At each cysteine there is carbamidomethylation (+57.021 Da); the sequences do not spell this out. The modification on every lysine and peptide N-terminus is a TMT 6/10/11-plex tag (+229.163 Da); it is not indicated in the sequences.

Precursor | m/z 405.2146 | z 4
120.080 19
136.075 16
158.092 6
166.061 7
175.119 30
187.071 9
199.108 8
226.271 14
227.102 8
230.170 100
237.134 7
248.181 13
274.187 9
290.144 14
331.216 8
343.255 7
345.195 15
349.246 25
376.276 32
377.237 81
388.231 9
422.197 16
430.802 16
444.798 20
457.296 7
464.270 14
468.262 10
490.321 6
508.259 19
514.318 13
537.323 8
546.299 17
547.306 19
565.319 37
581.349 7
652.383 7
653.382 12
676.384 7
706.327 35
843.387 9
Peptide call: FLGEVHCGTNVR
ID confidence: high
Modifications: only the fixed ones; Calculated monoisotopic mass: 1616.8296 Da; Mass error: -0.2 ppm; Cleavages seen: 9 of 11; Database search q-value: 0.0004; Protein match: Protein-arginine deiminase type-2 (PADI2, Q9Y2J8); Species: Homo sapiens
Interpreted peaks:
120.080 19 immonium F
136.075 16 unassigned
158.092 6 y1-17
166.061 7 unassigned
175.119 30 y1
187.071 9 unassigned
199.108 8 unassigned
226.271 14 unassigned
227.102 8 unassigned
230.170 100 intact tag
237.134 7 unassigned
248.181 13 unassigned
274.187 9 y2
290.144 14 unassigned
331.216 8 unassigned
343.255 7 unassigned
345.195 15 unassigned
349.246 25 a1
376.276 32 unassigned
377.237 81 b1
388.231 9 y3
422.197 16 y7^2
430.802 16 unassigned
444.798 20 unassigned
457.296 7 unassigned
464.270 14 unassigned
468.262 10 unassigned
490.321 6 b2
508.259 19 unassigned
514.318 13 unassigned
537.323 8 unassigned
546.299 17 y5
547.306 19 unassigned
565.319 37 unassigned
581.349 7 unassigned
652.383 7 unassigned
653.382 12 unassigned
676.384 7 b4
706.327 35 y6
843.387 9 y7

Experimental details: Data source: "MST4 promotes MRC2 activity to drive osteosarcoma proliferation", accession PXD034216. The analysed material came from Homo sapiens. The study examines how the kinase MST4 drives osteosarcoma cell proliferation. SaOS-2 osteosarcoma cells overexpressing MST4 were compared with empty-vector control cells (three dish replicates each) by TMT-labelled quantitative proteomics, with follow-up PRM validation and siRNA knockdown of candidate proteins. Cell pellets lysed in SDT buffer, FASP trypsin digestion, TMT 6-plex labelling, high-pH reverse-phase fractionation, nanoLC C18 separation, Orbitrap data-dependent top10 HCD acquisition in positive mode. Cleavage enzyme: trypsin. The instrument in this experiment was Orbitrap Fusion; ions were fragmented by HCD.